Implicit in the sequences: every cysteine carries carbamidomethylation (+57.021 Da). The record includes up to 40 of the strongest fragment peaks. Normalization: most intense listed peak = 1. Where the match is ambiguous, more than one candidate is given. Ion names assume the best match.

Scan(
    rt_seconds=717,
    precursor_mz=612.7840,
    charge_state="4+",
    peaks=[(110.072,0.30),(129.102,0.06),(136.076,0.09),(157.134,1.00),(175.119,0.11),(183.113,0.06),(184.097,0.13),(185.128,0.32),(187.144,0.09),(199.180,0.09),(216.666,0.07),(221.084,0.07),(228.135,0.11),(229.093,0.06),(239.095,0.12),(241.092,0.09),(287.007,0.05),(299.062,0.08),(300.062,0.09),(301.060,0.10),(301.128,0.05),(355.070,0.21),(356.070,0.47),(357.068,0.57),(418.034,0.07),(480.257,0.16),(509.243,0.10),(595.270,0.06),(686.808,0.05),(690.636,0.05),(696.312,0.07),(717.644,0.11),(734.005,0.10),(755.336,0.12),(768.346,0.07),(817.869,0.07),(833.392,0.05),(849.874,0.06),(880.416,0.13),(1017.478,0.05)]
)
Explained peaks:
a2: 157.134
b2: 185.128
immonium H: 110.072
y4: 480.257
y7: 880.416
y18+++: 755.336
y17+++: 717.644
y1: 175.119
LN internal: 228.135
y8++: 509.243
immonium Y: 136.076
y12++: 768.346
y13-CH4SO++: 817.869
y13++: 849.874
NN internal: 229.093
y11++: 686.808
y8: 1017.478
HY internal: 301.128
Candidate sequences:
1) ALLNNSHYYHM[+15.9949]AHGK[+100.0160]DFASR | probable
PTMs: oxidation on M11 and succinylation on K15; Molecular formula: C107H154N32O33S; Monoisotopic mass: 2447.1077 Da; Share of listed intensity explained: 52%; From protein: Dihydrolipoyl dehydrogenase, mitochondrial (Dld, O08749); Protein positions: 90-109; Protein's organism: Mus musculus; Measured neutral mass: 2447.107 Da

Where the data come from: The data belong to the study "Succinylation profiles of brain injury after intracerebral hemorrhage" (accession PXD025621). Organism: Mus musculus. Protease: trypsin. MS2 spectra: HCD, acquired on Q Exactive HF.